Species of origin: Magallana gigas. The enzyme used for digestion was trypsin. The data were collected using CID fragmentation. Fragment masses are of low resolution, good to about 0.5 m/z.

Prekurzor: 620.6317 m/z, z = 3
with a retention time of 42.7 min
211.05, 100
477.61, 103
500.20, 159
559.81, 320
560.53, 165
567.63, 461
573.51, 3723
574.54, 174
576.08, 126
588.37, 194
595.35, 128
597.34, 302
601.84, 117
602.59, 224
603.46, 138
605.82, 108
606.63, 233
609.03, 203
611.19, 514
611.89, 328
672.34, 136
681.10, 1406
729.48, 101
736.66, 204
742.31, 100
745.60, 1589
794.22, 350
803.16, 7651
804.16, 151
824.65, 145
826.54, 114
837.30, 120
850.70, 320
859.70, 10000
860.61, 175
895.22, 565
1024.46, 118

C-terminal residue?
K, that is, lysine.

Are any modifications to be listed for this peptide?
No, none to report.

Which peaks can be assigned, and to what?
859.70 = y(15) 2+, 803.16 = y(14) 2+, 573.51 = y(15) 3+, 745.60 = y(13) 2+, 681.10 = y(12) 2+, 895.22 = y(16) 2+, 559.81 = y(10) 2+, 597.34 = y(16) 3+

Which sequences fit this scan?
AAIDEIEFQNGETHTGK
Confidence: confident, 99%
Also possible: nothing close

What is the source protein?
Collagen alpha-3(VI) chain (CGI_10025212, K1QT65), residues 332 to 348 (shared; other genes: 1).

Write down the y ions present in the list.
y10, y12, y13, y14, y15 and y16.

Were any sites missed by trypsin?
No.

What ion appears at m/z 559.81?
The m/z 559.81 peak is y(10) 2+, meaning the last 10 residues (FQNGETHTGK), charge 2+.